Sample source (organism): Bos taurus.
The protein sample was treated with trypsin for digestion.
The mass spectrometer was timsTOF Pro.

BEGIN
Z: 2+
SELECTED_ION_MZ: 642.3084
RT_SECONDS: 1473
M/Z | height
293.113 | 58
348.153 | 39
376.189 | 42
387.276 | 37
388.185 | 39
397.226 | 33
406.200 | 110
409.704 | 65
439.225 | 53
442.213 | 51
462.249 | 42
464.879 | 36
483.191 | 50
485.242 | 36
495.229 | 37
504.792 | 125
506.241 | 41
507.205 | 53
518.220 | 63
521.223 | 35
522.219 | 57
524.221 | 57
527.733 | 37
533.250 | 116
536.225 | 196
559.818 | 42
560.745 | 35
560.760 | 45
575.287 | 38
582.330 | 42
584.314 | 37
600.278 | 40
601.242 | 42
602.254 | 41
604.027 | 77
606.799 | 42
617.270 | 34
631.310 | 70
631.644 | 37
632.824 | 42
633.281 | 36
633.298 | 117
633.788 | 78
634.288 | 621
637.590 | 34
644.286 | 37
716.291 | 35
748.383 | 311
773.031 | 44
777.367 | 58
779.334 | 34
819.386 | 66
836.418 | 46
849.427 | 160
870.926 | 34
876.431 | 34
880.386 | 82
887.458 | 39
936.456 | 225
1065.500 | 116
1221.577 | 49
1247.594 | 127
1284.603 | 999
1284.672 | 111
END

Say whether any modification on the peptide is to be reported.
Yes, report carbamidomethylation on C8.

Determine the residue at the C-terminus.
That is arginine (R).

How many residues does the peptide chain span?
A total of 11 residues.

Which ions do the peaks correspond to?
376.189: y3 | 849.427: y7 | 936.456: y8 | 1065.500: y9 | 533.250: y9^2 | 348.153: b3 | 536.225: b5 | 748.383: b7 | 617.270: y5-18 | 518.220: b5-18 | 631.310: b6-18 | 633.298: precursor-18^2 | 633.788: precursor-17^2

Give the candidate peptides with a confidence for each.
FAESTIVC[Carbamidomethyl]NSR, 99%

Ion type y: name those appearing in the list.
y3, y7, y8 and y9.

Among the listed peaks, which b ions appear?
b3, b5 and b7.

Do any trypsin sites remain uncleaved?
None.

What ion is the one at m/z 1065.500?
The peak at m/z 1065.500 is y9: the last 9 residues (ESTIVCNSR), charge 1+.